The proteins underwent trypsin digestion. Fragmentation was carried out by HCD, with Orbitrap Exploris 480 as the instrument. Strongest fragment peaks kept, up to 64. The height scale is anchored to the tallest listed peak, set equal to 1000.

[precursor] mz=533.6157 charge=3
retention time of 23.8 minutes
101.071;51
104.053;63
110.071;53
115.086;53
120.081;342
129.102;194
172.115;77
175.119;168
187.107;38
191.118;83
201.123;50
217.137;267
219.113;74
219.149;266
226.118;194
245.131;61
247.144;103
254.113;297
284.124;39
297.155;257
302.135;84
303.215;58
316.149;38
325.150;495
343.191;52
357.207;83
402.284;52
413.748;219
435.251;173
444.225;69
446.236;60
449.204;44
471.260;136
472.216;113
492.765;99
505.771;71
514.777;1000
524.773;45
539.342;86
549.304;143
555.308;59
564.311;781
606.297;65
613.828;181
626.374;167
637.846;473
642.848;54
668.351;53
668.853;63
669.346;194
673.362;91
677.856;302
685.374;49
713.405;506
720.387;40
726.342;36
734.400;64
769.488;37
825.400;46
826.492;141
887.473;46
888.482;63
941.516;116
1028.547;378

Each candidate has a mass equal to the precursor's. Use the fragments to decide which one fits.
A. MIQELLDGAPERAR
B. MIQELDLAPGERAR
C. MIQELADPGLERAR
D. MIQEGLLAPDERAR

Answer: B

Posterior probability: 0.99
Fragment annotation: 677.86 = y12++, 217.14 = a2+, 669.35 = y12-NH3++, 613.83 = y11++, 435.25 = y8++, 175.12 = y1+, 549.30 = y10++, 492.77 = y9++, 734.40 = y13++, 668.85 = y12-H2O++, 104.05 = imm(M), 245.13 = b2+, 668.35 = y6-NH3+, 343.19 = y6++, 101.07 = imm(Q), 685.37 = y6+